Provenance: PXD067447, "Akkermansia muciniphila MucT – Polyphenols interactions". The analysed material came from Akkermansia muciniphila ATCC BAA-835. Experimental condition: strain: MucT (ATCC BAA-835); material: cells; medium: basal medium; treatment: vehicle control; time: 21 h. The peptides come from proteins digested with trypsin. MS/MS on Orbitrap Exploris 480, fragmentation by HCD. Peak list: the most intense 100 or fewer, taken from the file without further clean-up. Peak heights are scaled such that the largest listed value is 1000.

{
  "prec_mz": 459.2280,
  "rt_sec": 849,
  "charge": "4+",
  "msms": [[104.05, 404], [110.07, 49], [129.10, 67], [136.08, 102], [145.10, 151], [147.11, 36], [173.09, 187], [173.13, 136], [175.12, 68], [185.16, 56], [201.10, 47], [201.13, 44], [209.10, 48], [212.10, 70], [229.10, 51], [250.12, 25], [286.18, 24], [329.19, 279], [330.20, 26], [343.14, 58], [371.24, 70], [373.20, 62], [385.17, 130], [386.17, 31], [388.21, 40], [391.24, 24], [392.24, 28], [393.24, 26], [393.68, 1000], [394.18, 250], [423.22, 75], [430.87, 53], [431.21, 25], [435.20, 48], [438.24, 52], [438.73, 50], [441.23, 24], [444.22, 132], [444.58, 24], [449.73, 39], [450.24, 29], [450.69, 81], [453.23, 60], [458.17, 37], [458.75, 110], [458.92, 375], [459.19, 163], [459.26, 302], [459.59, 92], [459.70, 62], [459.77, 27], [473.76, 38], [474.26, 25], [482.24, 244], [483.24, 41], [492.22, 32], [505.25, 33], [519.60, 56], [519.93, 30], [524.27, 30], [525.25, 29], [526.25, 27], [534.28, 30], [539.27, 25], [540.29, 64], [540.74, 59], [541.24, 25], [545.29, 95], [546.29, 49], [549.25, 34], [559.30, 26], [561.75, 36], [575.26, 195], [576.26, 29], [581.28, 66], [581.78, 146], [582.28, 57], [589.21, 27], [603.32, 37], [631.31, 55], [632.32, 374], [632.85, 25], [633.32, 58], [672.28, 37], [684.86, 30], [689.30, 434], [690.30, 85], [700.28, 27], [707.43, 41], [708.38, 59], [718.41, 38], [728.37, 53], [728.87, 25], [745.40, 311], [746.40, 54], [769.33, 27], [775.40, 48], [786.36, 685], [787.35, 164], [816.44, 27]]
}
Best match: NYTSYKERNPVGSYR
P(correct): 0.90
Mods: none | Mass error: +1.3 ppm | Explained intensity: 8% | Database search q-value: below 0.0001 | Measured neutral mass: 1832.883 Da
Annotation: y4 = 482.24 | imm Y = 136.08 | y1 = 175.12 | y13+++ = 519.60 | y12++ = 728.37 | y4 iso1 = 483.24 | y10++ = 603.32 | y11++ = 684.86 | y13+++ iso1 = 519.93 | a2 = 250.12 | y12++ iso1 = 728.87 | y9++ = 539.27
Probable co-eluting peptide: MPNMDGPR, charge 2, m/z 459.20; its peaks: b2 = 229.10 | y3 = 329.19 | b3 = 343.14 | y4 = 444.22 | y5 = 575.26 | b5 = 589.21 | y6 = 689.30 | y7 = 786.36